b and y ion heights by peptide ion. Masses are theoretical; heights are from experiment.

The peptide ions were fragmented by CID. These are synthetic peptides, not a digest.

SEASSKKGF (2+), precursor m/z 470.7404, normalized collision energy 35
(166.086, 6) "y1"
(217.082, 41) "b2"
(223.108, 7) "y2"
(240.152, 1) "y4++"
(283.668, 1) "y5++"
(288.119, 9) "b3"
(295.643, 1) "b6++"
(327.184, 6) "y6++"
(351.203, 10) "y3"
(359.690, 1) "b7++"
(362.703, 100) "y7++"
(375.151, 4) "b4"
(388.201, 12) "b8++"
(427.224, 14) "y8++"
(462.183, 33) "b5"
(479.298, 5) "y4"
(566.330, 16) "y5"
(590.278, 2) "b6"
(653.362, 39) "y6"
(718.373, 12) "b7"
(724.399, 62) "y7"
(775.394, 3) "b8"
(853.441, 1) "y8"

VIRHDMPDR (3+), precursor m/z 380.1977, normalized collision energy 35
(175.119, 28) "y1"
(185.134, 15) "b3++"
(194.103, 11) "y3++"
(213.160, 9) "b2"
(253.664, 10) "b4++"
(259.623, 3) "y4++"
(290.146, 5) "y2"
(311.177, 100) "b5++"
(317.137, 3) "y5++"
(369.261, 22) "b3"
(385.666, 1) "y6++"
(387.199, 76) "y3"
(425.224, 5) "b7++"
(463.717, 41) "y7++"
(482.737, 15) "b8++"
(506.320, 17) "b4"
(518.239, 30) "y4"
(520.259, 44) "y8++"
(621.347, 32) "b5"
(633.266, 6) "y5"
(752.387, 8) "b6"
(770.325, 1) "y6"

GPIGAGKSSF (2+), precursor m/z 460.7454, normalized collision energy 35
(155.081, 16) "b2"
(166.086, 9) "y1"
(253.118, 4) "y2"
(263.137, 1) "y5++"
(268.166, 18) "b3"
(325.187, 8) "b4"
(327.166, 1) "y7++"
(334.690, 1) "b8++"
(340.150, 2) "y3"
(378.206, 4) "b9++"
(383.708, 12) "y8++"
(396.224, 23) "b5"
(432.235, 7) "y9++"
(453.246, 2) "b6"
(468.245, 2) "y4"
(525.267, 42) "y5"
(581.341, 5) "b7"
(596.304, 22) "y6"
(653.325, 100) "y7"
(668.373, 4) "b8"
(755.405, 15) "b9"
(766.409, 15) "y8"

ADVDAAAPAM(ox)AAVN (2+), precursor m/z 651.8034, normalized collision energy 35
(232.129, 1) "y2"
(286.140, 1) "b3"
(374.203, 1) "y4"
(401.167, 1) "b4"
(472.204, 5) "b5"
(521.239, 2) "y5"
(543.241, 34) "b6"
(592.276, 2) "y6"
(614.278, 86) "b7"
(689.329, 100) "y7"
(711.331, 1) "b8"
(760.366, 42) "y8"
(782.368, 1) "b9"
(831.403, 5) "y9"
(902.440, 3) "y10"
(929.403, 3) "b10"
(1000.440, 1) "b11"
(1017.467, 2) "y11"
(1071.478, 7) "b12"
(1170.546, 9) "b13"